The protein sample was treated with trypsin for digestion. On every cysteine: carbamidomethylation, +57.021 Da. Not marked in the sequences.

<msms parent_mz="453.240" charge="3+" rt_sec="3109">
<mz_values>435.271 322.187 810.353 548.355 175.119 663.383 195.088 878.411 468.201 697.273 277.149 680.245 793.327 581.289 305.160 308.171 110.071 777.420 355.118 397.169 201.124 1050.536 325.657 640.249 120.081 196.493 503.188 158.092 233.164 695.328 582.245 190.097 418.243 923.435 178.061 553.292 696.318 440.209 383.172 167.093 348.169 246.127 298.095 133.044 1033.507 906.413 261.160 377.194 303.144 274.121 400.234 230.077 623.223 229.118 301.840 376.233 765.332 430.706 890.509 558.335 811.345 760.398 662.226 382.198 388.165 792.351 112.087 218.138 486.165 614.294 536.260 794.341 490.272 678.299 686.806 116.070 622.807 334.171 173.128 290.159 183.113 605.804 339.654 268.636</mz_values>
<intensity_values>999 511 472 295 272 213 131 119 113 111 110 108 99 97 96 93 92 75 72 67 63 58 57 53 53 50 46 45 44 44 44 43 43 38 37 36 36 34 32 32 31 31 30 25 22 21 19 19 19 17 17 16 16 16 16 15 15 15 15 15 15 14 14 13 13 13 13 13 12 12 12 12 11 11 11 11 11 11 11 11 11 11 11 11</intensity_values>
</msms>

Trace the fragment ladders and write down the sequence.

The precursor m/z of 453.240 at charge 3+ translates to a neutral mass of 1356.698 Da.

For the y series, read from the C-terminus and start from water plus a proton (19.018):
y1 175.119: +156.101 = R
y2 322.187: +147.068 = F
y3 435.271: +113.084 = L/I
y4 548.355: +113.084 = L/I
y5 663.383: +115.028 = D
y6 777.420: +114.037 = N
y7 890.509: +113.089 = L/I
y8 1050.536: +160.027 = C(+57.02)
From the last y ion up to MH+: 307.17 = unidentified residues

b ions in order from the N-terminus, measured from a proton (1.007):
b ion 308.171: +307.164 = unidentified residues
b ion 468.201: +160.030 = C(+57.02)
b ion 581.289: +113.088 = L/I
b ion 695.328: +114.039 = N
b ion 810.353: +115.025 = D
b ion 923.435: +113.082 = L/I
Delta mass, final b ion to full peptide (MH+ minus water): 416.26 = unidentified residues

From these steps alone: {307.164}CLNDLLFR. Each L may be isoleucine.

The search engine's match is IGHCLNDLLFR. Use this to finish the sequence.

307.164 = IGH (calculated 307.164)
The whole peptide comes to 1356.697 Da, against 1356.698 measured.

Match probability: 0.99
Peak assignments: 175.119 y1; 322.187 y2; 435.271 y3; 218.138 y3²⁺; 548.355 y4; 663.383 y5; 777.420 y6; 890.509 y7; 1050.536 y8; 622.807 y10²⁺; 308.171 b3; 468.201 b4; 581.289 b5; 695.328 b6; 348.169 b6²⁺; 810.353 b7; 923.435 b8; 158.092 y1-NH3; 305.160 y2-NH3; 418.243 y3-NH3; 760.398 y6-NH3; 1033.507 y8-NH3; 614.294 y10-NH3²⁺; 290.159 b3-H2O; 678.299 b6-NH3; 339.654 b6-NH3²⁺; 792.351 b7-H2O; 793.327 b7-NH3; 397.169 b7-NH3²⁺; 906.413 b8-NH3; 440.209 a4; 553.292 a5; 167.093 int(GH-CO); 195.088 int(GH); 201.124 int(DL-CO); 229.118 int(DL); 230.077 int(ND); 233.164 int(LF-CO); 246.127 int(CL-CO); 261.160 int(LF); 274.121 int(CL); 298.095 int(HC); 355.118 int(GHC); 388.165 int(CLN); 503.188 int(CLND); 110.071 H immonium; 112.087 R-NH3 immonium; 120.081 F immonium; 133.044 C(cam) immonium